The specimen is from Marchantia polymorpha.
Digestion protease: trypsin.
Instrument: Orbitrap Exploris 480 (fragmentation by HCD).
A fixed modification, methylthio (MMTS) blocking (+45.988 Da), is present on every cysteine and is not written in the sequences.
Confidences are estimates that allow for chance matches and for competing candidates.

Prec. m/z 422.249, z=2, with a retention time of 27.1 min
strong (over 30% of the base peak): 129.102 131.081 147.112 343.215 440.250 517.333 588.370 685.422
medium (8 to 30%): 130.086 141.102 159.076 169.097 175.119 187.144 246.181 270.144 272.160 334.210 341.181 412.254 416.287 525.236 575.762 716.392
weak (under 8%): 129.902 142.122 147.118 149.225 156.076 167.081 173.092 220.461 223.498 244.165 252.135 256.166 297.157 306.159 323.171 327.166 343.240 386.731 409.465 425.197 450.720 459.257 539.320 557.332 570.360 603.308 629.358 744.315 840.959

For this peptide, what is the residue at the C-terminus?
Lysine, symbol K.

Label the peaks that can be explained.
147.112 (y1 +K), 246.181 (y2 +V), 416.287 (y4 +AV), 517.333 (y5 +T), 588.370 (y6 +A), 685.422 (y7 +P), 343.215 (y7++), 386.731 (y8++ +S), 159.076 (b2 +AS), 327.166 (b4 +PA), 129.102 (y1-H2O), 130.086 (y1-NH3), 570.360 (y6-H2O), 334.210 (y7-H2O++), 131.081 (a2), 141.102 (internal-PA-CO), 169.097 (internal-PA), 173.092 (internal-AT), 252.135 (internal-PAT-H2O), 270.144 (internal-PAT), 272.160 (internal-TAV), 341.181 (internal-PATA), 440.250 (internal-PATAV), 539.320 (internal-PATAVV)

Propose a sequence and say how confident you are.
ASPATAVVK (secure, 99%)

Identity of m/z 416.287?
The annotation at m/z 416.287 is y4, which stands for the last 4 residues (AVVK), charge 1+.